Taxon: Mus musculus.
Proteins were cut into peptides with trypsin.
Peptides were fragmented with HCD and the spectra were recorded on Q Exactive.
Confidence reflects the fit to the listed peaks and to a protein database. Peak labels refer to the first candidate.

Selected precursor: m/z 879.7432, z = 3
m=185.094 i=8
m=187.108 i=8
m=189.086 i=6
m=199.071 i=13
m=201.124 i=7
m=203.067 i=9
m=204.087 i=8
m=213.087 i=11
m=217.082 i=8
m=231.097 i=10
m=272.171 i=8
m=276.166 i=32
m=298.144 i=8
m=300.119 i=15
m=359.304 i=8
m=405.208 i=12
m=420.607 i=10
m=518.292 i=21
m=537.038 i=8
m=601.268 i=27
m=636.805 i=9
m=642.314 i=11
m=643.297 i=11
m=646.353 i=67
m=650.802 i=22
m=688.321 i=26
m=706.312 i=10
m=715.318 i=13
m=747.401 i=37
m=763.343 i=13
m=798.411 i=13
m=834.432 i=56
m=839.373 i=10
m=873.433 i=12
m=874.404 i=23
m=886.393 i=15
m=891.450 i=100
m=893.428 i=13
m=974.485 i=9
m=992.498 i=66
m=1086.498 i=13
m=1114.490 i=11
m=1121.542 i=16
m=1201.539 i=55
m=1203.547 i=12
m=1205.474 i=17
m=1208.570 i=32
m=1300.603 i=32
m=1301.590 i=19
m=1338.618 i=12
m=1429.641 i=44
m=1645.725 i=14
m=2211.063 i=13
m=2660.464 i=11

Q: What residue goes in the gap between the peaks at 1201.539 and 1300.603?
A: For a gap of 99.064, the match is valine (V), with residue mass 99.068.

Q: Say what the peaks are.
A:
ion	m/z
y9	891.450
y6	646.353
y10	992.498
y8	834.432
b11	1201.539
b13	1429.641
y7	747.401
b12	1300.603
y2	276.166
y12	1208.570
b11++	601.268
b6	688.321
y17-H2O++	874.404
b12++	650.802
y4	518.292
y11	1121.542
b15	1645.725
b10	1086.498
int SE-H2O	199.071
b13++	715.318
y3	405.208
y9-H2O	873.433
int ET-H2O	213.087
b13-H2O++	706.312
int ET	231.097
y10-H2O	974.485
b2	203.067
int PS	185.094
int SV	187.108
int SE	217.082
b3-H2O	298.144
int IS	201.124
int ST	189.086

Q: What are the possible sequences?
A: SDISERPSVDDVESETGSTGALETR
Posterior probability: 99%
Close rivals: none in contention

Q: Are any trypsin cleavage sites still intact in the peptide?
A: None were missed.

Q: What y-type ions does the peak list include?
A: y2, y3, y4, y6, y7, y8, y9, y10, y11 and y12.

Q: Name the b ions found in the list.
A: b2, b6, b10, b11, b12, b13 and b15.

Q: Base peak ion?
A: Assignment for m/z 891.450: y9, i.e. the last 9 residues (GSTGALETR), charge 1+.